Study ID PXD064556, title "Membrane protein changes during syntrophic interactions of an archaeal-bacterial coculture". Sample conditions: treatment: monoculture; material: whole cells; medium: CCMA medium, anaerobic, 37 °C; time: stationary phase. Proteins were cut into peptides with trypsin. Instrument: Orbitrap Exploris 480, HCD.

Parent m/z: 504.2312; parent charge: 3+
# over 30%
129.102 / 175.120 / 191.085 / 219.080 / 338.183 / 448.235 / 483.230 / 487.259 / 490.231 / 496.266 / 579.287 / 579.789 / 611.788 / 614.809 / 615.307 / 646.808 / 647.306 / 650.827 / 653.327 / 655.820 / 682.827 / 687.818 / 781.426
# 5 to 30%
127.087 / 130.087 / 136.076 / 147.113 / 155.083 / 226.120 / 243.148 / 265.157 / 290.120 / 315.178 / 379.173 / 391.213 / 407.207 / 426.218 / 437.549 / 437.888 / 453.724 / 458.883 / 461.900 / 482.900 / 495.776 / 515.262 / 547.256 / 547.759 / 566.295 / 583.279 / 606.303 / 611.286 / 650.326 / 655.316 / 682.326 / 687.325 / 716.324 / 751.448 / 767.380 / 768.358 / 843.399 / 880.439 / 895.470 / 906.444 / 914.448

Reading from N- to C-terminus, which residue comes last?
The residue is arginine (R).

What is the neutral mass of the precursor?
Evaluating 3 × (m/z − 1.00728) gives 1509.672 Da.

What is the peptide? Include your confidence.
M(ox)AAGAGADRISDGM(ox)R (almost certain, 99%)

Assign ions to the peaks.
191.085 -> a2; 483.230 -> y8++; 219.080 -> b2; 614.809 -> y13-CH4SO++; 579.287 -> y12-CH4SO++; 175.120 -> y1; 646.808 -> y13++; 611.286 -> y12++; 315.178 -> y3-CH4SO; 379.173 -> y3; 547.256 -> y10++; 226.120 -> b3-CH4SO; 515.262 -> y10-CH4SO++; 290.120 -> b3; 482.900 -> precursor-CH4SO+++; 650.326 -> y14-CH4SO++; 682.326 -> y14++; 155.083 -> b2-CH4SO
Likely also present: LNKSEYVR (2+, m/z 504.78): 566.295 -> y4; 653.327 -> y5; 781.426 -> y6; 895.470 -> y7